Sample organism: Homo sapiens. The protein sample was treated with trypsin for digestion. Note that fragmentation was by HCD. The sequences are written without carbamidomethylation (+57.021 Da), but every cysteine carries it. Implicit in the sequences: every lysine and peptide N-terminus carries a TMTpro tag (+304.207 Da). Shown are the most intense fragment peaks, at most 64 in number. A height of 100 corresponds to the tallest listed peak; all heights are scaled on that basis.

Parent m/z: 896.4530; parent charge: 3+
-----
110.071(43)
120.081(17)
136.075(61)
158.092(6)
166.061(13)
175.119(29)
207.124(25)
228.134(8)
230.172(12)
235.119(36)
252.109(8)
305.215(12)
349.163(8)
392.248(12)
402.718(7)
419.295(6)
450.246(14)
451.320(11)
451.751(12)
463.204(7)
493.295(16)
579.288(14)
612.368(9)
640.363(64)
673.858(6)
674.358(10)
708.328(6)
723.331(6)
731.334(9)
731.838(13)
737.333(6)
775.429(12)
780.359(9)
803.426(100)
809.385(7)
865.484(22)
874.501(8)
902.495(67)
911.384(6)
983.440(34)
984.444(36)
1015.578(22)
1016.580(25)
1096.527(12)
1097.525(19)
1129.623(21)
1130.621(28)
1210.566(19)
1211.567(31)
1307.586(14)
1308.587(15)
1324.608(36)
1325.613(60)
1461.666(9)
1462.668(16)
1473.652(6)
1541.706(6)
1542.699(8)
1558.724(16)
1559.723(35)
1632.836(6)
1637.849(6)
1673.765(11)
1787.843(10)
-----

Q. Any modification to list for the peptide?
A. No, there is none to report.

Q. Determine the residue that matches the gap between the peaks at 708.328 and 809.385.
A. Delta = 101.057; match: threonine (T) (residue mass 101.048).

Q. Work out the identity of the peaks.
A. 175.119 [y1 +R] | 450.246 [y3 +QF] | 579.288 [y4 +E] | 708.328 [y5 +E] | 809.385 [y6 +T] | 983.440 [y8 +SS] | 1096.527 [y9 +L] | 1210.566 [y10 +N] | 1324.608 [y11 +N] | 1461.666 [y12 +H] | 731.334 [y12^2+] | 1558.724 [y13 +P] | 392.248 [b1 +S] | 493.295 [b2 +T] | 640.363 [b3 +F] | 803.426 [b4 +Y] | 902.495 [b5 +V] | 1015.578 [b6 +L] | 1129.623 [b7 +N] | 158.092 [y1-NH3] | 1307.586 [y11-NH3] | 1541.706 [y13-NH3] | 673.858 [b9-NH3^2+] | 612.368 [a3] | 775.429 [a4] | 874.501 [a5] | 207.124 [int PH-CO] | 228.134 [int LN] | 235.119 [int PH] | 252.109 [int HN] | 349.163 [int NPH] | 463.204 [int NPHN] | 110.071 [H immonium] | 120.081 [F immonium] | 136.075 [Y immonium] | 305.215 [cleaved tag] | 674.358 [b9-NH3^2+ 13C] | 731.838 [y12^2+ 13C] | 984.444 [y8 13C] | 1016.580 [b6 13C] | 1130.621 [b7 13C] | 1308.587 [y11-NH3 13C] | 1542.699 [y13-NH3 13C]

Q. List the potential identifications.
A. {"STFYVLNPHNNLSSTEEQFR": "confident"}

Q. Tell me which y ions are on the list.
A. y1, y3, y4, y5, y6, y8, y9, y10, y11, y12 and y13.